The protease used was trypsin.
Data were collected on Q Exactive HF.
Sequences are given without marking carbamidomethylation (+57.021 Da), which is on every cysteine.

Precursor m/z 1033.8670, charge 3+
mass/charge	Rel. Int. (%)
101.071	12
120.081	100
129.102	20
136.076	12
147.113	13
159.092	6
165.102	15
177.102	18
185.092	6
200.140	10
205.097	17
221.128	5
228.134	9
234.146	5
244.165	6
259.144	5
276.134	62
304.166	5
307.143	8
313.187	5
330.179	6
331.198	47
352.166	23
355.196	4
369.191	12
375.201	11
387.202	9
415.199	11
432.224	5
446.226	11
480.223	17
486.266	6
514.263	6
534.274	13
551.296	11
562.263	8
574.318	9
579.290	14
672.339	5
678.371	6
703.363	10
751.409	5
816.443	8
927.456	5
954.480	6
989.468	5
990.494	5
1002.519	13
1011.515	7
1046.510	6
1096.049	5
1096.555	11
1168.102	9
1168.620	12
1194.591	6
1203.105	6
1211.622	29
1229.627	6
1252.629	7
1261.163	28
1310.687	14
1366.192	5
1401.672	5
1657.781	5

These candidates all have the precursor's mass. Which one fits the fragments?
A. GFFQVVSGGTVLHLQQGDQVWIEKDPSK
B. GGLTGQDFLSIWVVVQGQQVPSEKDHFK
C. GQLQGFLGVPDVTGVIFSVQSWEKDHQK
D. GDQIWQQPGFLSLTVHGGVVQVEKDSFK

It's A: GFFQVVSGGTVLHLQQGDQVWIEKDPSK.

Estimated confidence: firm
Assignments: 147.113: y1; 234.146: y2; 331.198: y3; 446.226: y4; 574.318: y5; 703.363: y6; 816.443: y7; 1002.519: y8; 551.296: y9^2+; 954.480: y16^2+; 1168.102: y21^2+; 1211.622: y22^2+; 1261.163: y23^2+; 1310.687: y24^2+; 205.097: b2; 352.166: b3; 480.223: b4; 579.290: b5; 678.371: b6; 129.102: y1-H2O; 313.187: y3-H2O; 1203.105: y22-NH3^2+; 1252.629: y23-NH3^2+; 1366.192: y25-NH3^2+; 562.263: b5-NH3; 927.456: b18-NH3^2+; 177.102: a2; 185.092: int(PS); 200.140: int(QV-CO); 228.134: int(QV); 276.134: int(FQ); 375.201: int(FQV); 101.071: Imm-Q; 120.081: Imm-F; 159.092: Imm-W